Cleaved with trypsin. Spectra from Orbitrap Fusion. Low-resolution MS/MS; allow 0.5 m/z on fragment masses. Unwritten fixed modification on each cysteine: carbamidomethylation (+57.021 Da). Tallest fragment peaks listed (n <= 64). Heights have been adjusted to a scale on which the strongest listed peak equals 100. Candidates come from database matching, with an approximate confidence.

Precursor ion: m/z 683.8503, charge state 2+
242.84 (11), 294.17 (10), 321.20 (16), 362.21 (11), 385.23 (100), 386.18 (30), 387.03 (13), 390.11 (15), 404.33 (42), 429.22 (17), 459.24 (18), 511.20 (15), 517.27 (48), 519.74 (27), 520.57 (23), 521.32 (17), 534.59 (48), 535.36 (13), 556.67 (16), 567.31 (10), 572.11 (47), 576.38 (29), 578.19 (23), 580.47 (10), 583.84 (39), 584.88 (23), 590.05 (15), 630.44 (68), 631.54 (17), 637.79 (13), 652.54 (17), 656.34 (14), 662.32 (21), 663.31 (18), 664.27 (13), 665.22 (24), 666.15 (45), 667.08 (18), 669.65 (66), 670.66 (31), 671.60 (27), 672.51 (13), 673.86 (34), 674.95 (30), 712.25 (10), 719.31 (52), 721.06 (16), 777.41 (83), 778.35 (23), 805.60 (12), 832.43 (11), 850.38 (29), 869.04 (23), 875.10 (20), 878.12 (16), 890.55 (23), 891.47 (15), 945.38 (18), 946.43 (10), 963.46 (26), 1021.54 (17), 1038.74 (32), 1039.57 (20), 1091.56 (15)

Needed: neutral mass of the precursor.
Subtract 1.00728 from the m/z and multiply the result by 2: 1365.686 Da.

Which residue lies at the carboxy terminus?
K (lysine).

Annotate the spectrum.
y3 = 404.33 | y4 = 517.27 | y5 = 630.44 | y6 = 777.41 | y7 = 890.55 | b7 = 850.38 | b8 = 963.46 | b9 = 1091.56 | b6-H2O = 719.31 | b7-H2O = 832.43 | b8-H2O = 945.38 | y5 isotope = 631.54 | y6 isotope = 778.35 | y7 isotope = 891.47 | b8-H2O isotope = 946.43

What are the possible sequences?
ESMELFLLQEK
ID confidence: 0.98

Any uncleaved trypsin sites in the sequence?
None present.